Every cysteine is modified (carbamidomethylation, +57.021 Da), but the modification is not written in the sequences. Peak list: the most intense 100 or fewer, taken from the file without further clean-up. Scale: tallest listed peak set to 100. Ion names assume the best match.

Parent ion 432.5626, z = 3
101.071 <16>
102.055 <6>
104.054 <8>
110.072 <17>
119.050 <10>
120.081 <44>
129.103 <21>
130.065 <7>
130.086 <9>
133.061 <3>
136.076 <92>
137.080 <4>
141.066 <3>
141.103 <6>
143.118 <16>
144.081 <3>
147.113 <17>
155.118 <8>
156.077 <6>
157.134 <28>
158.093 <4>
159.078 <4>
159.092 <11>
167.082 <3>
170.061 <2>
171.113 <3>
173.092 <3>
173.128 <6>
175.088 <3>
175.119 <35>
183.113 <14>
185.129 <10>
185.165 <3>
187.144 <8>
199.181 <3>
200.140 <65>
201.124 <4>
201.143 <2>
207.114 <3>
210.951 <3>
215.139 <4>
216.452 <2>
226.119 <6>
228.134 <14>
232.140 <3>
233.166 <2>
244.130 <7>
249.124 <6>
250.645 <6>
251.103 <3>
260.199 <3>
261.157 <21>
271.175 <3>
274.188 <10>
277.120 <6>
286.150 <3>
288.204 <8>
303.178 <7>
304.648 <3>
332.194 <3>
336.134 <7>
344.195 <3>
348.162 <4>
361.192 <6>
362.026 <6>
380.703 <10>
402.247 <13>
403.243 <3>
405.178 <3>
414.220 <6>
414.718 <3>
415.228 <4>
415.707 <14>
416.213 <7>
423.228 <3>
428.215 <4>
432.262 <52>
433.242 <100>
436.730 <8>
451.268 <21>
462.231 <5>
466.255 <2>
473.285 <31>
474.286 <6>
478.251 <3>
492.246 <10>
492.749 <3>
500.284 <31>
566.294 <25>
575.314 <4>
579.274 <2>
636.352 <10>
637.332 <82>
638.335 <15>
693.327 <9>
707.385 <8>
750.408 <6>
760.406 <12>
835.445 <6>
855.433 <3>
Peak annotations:
ion	m/z
Y immonium	136.076
F immonium	120.081
y1	175.119
y4	473.285
a2	157.134
Q immonium	101.071
y3	402.247
b2	185.129
y5	636.352
y6	707.385
y2	303.178
y4 iso1	474.286
E immonium	102.055
y7	835.445
y1-NH3	158.093
Y immonium iso1	137.080
b3	332.194
y2-NH3	286.150
int(FEQ)	405.178
Leading candidate: ALFEQAYAVQR
Confidence: firm
Other contenders: -
Formula: C59H90N16O17
Calculated monoisotopic mass: 1294.6670 Da
Precursor mass error: -0.8 ppm
Intensity explained: 28%
Cleavages seen: 9 of 10
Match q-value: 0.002
Protein: Glutathione synthetase (GSS, A0A8V0ZV37)
Neutral mass: 1294.666 Da

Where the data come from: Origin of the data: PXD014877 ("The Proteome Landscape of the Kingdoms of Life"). Recorded for this sample: organism: Gallus gallus; fraction: high-pH fraction 7. The protease here was trypsin. Instrument and fragmentation method: Q Exactive, HCD.